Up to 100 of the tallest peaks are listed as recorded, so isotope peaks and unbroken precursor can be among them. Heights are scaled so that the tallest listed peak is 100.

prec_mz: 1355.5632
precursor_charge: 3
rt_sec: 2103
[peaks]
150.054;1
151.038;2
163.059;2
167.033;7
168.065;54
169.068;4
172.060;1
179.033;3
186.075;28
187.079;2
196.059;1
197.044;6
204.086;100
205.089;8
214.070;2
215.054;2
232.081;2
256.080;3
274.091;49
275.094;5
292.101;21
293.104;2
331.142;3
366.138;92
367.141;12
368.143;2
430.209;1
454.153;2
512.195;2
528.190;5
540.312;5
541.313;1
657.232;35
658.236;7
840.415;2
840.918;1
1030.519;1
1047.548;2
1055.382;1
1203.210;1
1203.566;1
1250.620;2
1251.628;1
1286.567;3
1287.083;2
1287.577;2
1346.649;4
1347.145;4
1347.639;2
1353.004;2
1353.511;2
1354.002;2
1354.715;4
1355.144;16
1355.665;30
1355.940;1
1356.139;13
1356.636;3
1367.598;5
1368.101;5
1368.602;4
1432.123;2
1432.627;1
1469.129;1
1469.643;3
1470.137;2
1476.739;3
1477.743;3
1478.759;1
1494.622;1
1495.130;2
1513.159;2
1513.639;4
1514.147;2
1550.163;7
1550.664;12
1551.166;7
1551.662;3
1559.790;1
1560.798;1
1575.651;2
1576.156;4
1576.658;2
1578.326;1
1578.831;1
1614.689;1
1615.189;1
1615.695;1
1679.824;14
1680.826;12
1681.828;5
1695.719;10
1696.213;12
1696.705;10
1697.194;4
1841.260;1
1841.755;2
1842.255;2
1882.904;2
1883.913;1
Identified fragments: -
Sequence: unassigned
Neutral mass: 4063.668 Da

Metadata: The digestion used trypsin. Note that fragmentation was by HCD.